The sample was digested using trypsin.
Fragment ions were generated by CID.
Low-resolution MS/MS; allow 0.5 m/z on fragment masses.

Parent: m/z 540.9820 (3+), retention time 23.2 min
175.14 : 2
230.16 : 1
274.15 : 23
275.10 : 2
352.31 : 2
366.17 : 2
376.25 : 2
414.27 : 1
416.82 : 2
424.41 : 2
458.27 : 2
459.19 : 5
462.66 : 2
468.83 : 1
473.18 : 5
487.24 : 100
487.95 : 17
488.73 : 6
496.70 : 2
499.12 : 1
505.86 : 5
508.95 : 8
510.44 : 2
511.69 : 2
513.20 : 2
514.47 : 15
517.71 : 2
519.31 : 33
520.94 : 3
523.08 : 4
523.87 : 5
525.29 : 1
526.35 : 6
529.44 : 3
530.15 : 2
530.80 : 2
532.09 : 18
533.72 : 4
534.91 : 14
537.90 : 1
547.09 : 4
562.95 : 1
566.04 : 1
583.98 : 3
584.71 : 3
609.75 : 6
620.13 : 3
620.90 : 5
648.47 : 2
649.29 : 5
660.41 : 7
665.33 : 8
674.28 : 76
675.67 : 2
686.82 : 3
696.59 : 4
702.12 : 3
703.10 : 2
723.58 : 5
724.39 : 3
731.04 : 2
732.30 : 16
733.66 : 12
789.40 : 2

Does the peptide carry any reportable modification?
Yes, this peptide has a TMT 6/10/11-plex tag on the N-terminus and a TMT 6/10/11-plex tag on K1.

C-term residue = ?
R, that is, arginine.

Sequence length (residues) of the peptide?
Residue count: 11.

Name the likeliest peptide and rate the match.
[+229.1629]-K[+229.1629]GSTLEGSEVR
Confidence in the match: 99%
Other candidates: none close

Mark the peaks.
175.14 -> y1, 517.71 -> y10++, 674.28 -> b9++, 508.95 -> y10-H2O++, 274.15 -> y2 or y5++, 534.91 -> p-H2O+++

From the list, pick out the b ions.
b9.

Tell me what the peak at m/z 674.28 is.
m/z 674.28: b9++, the first 9 residues (KGSTLEGSE), charge 2+.